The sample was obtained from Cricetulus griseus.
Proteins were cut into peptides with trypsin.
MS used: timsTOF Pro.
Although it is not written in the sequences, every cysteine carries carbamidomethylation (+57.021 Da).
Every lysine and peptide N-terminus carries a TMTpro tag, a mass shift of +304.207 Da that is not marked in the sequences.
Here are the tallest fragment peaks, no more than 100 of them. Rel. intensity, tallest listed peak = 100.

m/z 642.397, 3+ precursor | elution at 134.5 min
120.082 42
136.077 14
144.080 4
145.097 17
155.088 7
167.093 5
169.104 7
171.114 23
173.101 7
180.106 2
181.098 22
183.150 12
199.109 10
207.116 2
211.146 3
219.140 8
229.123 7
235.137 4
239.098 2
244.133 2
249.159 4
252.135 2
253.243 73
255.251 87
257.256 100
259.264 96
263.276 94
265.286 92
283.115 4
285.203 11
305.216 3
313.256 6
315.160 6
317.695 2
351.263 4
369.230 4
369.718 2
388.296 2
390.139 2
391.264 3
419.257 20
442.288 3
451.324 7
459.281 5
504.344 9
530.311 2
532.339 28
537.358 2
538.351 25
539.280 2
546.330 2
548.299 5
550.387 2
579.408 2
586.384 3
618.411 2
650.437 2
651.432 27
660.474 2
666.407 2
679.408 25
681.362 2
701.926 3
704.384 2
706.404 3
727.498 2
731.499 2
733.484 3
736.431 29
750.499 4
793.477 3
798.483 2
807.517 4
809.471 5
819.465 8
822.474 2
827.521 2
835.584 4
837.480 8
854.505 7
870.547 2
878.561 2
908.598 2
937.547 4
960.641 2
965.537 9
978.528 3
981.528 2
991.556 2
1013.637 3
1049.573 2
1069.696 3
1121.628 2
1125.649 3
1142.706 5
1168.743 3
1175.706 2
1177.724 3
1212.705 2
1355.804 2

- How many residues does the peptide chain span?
  A total of 12 residues.

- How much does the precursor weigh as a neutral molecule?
  By the relation M = (m/z − 1.00728) × 3, M is 1924.169 Da.

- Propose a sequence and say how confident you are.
  NIFGTQPLVISK [0.99]

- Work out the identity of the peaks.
  120.082 imm. F, 305.216 tag ion, 391.264 a1, 419.257 b1, 451.324 y1, 504.344 a2, 532.339 b2, 538.351 y2, 651.432 y3, 679.408 b3, 733.484 y4-17, 736.431 b4, 750.499 y4, 819.465 b5-18, 837.480 b5, 937.547 a6, 960.641 y6, 965.537 b6

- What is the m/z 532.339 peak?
  m/z 532.339 is b2: the first 2 residues (NI), charge 1+.

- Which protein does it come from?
  CLIP-associating protein 2 isoform X12 (Clasp2, A0A9J7GUV6), residues 156 to 167; it is shared, with other genes numbering 1.

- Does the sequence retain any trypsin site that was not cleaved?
  Count: 0.